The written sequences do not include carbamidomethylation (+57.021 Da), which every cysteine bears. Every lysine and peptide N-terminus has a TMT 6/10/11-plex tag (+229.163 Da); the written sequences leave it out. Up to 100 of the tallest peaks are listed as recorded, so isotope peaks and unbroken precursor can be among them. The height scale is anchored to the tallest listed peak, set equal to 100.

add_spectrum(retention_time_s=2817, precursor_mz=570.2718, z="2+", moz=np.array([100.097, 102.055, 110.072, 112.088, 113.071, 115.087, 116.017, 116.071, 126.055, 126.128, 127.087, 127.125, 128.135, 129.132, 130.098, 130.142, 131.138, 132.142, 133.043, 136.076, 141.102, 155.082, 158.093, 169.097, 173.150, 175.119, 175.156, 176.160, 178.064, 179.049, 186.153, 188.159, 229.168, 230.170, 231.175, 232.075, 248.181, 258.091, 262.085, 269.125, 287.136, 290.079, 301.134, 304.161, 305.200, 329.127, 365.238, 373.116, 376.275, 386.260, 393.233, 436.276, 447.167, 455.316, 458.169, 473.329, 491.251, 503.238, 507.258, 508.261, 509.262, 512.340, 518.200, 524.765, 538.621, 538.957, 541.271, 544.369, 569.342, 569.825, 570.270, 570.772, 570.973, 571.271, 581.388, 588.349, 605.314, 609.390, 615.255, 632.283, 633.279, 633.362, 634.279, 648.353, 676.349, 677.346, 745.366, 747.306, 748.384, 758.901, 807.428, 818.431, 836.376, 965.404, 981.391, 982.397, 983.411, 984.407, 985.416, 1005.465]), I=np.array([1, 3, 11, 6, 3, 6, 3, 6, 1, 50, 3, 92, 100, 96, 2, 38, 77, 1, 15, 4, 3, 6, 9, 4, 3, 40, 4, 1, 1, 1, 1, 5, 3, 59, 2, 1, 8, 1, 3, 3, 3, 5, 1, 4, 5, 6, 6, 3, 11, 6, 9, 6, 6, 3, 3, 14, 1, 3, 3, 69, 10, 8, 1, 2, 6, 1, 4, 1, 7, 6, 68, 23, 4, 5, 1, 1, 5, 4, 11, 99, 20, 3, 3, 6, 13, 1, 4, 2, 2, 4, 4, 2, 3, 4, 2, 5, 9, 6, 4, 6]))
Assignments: 175.119 (y1+ +R), 304.161 (y2+ +E), 632.283 (y5+ +PAC), 747.306 (y6+ +D), 393.233 (b1+ +Y), 508.261 (b2+ +D), 605.314 (b3+ +P), 676.349 (b4+ +A), 836.376 (b5+ +C), 158.093 (y1-NH3+), 287.136 (y2-NH3+), 447.167 (y3-NH3+), 518.200 (y4-NH3+), 615.255 (y5-NH3+), 365.238 (a1+), 648.353 (a4+), 570.270 (p++), 141.102 (PA-CO internal), 169.097 (PA internal), 232.075 (AC internal), 262.085 (CE-CO internal), 290.079 (CE internal), 329.127 (PAC internal), 458.169 (PACE internal), 102.055 (immonium E), 112.088 (immonium R-NH3), 133.043 (immonium C(cam)), 136.076 (immonium Y), 230.170 (whole tag), 126.128 (reporter), 127.125 (reporter), 128.135 (reporter), 129.132 (reporter), 130.142 (reporter), 131.138 (reporter), 132.142 (reporter 13C), 231.175 (whole tag 13C), 509.262 (b2+ 13C), 570.772 (p++ 13C), 571.271 (p++ 13C2), 677.346 (b4+ 13C)
Best match: YDPACER, probability 98%
Chemical formula: C45[13C]4H75N12[15N]O16S
Backbone bonds with an ion: 6 of 6
Precursor neutral mass: 1138.529 Da

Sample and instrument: Taxonomy: Felis catus. Sample details: material: serum. Proteins were cut into peptides with trypsin. Acquisition instrument: Q Exactive.